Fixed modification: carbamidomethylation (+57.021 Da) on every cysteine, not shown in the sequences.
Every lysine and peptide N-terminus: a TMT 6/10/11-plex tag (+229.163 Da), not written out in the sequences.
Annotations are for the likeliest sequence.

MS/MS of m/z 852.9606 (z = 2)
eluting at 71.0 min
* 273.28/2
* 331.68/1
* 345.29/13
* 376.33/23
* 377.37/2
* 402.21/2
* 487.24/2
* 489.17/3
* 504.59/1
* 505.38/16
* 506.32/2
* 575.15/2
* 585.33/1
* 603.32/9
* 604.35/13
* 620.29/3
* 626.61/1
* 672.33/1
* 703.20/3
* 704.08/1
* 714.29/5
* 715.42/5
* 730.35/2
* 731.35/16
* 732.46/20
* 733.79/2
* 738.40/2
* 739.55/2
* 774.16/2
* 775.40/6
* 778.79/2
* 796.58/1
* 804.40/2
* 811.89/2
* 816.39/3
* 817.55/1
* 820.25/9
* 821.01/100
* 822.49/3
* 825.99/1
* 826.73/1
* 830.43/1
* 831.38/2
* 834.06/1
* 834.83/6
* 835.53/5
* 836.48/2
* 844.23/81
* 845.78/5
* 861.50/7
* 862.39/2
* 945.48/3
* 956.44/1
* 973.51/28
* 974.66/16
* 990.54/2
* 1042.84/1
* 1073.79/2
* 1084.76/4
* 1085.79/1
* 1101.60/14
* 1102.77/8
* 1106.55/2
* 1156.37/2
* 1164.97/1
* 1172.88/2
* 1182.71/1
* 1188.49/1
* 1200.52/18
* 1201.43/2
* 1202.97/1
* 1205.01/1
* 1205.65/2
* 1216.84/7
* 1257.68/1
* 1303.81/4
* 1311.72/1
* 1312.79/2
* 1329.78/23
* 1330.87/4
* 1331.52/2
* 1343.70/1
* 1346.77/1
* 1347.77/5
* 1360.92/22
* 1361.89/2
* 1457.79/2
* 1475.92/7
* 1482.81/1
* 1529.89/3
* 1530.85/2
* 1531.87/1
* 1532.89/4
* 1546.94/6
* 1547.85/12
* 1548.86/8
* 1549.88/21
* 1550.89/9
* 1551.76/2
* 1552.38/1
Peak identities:
376.33,y1 +K
505.38,y2 +E
604.35,y3 +V
732.46,y4 +Q
861.50,y5 +E
974.66,y6 +L
1216.84,y8 +NQ
1303.81,y9 +S
1360.92,y10 +G
345.29,b1 +D
489.17,b3 +GS
603.32,b4 +N
731.35,b5 +Q
973.51,b7 +LE
1101.60,b8 +Q
1200.52,b9 +V
1329.78,b10 +E
1084.76,y7-18
714.29,b5-17
1312.79,b10-17
816.39,a6
945.48,a7
844.23,p-18^2+
377.37,y1 M+1
506.32,y2 M+1
862.39,y5 M+1
1085.79,y7-18 M+1
1201.43,b9 M+1
1330.87,b10 M+1
1361.89,y10 M+1
Candidate: DGSNQLEQVEK [firm, 99%]
Chemical formula: C66[13C]8H123N17[15N]2O26 | Theoretical neutral mass: 1703.9096 Da | Backbone bonds with an ion: 10 of 10 | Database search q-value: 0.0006

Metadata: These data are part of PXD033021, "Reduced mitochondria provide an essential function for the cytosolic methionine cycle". The sample originates from Paratrimastix pyriformis. Conditions of this sample: material: cells; tmt channels: differential centrifugation subcellular fractions (LOPIT). Protein digestion was performed with trypsin. The instrument in this experiment was Orbitrap Fusion; ions were fragmented by CID. The fragment scans are low resolution (about ±0.5 m/z).